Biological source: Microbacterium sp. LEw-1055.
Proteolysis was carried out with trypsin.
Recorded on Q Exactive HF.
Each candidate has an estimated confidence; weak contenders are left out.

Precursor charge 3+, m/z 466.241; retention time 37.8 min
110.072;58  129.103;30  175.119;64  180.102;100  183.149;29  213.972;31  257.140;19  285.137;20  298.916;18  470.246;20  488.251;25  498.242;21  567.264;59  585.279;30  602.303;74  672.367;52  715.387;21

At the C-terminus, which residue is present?
The residue is arginine (R).

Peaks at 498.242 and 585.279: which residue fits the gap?
Gap 87.037: serine (S), residue mass 87.032.

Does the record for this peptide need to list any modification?
No, none.

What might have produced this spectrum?
HFGGVSPINAQNR (confident, 99%)

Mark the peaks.
110.072 immonium H, 175.119 y1, 257.140 a2, 285.137 b2, 470.246 y4-H2O, 498.242 b5, 567.264 b6-H2O, 585.279 b6, 602.303 y5, 715.387 y6